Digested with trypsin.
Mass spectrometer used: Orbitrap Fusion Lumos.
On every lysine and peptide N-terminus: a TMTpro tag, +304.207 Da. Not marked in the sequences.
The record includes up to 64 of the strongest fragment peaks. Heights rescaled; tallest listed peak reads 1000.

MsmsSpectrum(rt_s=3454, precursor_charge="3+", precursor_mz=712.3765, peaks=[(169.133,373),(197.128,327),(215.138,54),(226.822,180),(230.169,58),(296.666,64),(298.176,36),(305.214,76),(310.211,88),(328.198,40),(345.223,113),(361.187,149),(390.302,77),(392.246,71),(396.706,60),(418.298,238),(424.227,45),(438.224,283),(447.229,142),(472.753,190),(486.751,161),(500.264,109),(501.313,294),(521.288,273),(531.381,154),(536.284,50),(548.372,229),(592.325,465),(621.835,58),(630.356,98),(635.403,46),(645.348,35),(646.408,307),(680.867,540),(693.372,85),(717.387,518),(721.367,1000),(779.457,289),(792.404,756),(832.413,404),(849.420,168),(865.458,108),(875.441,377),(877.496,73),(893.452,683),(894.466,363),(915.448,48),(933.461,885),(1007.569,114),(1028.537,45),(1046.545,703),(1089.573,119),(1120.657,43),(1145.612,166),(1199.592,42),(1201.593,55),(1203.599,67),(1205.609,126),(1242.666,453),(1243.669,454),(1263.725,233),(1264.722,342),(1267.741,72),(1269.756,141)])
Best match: SEAEATPVITDSEGVAVR
Reliability: very high
Mods: only the fixed ones | Error: -0.1 ppm | Matched intensity: 64% | From protein: Outer membrane protein beta-barrel domain-containing protein (Bd0101, Q6MRH9) | Measured neutral mass: 2134.108 Da | Termini: one end was not made by the enzyme | Order not fixed by the main ion series: G14-V15, A16-R18
Peak annotations:
ion	m/z
y3	345.223
y5	501.313
y6	630.356
y7	717.387
y8	832.413
y9	933.461
y10	1046.545
y11	1145.612
y12	1242.666
y12^2	621.835
b1	392.246
b2	521.288
b3	592.325
b4	721.367
b5	792.404
b6	893.452
b8	1089.573
y3-NH3	328.198
y9-H2O	915.448
y10-H2O	1028.537
b6-H2O	875.441
a4	693.372
a6	865.458
internal-PV-CO	169.133
internal-PV	197.128
internal-IT	215.138
internal-TPV	298.176
internal-PVI	310.211
intact tag	305.214
y12 13C	1243.669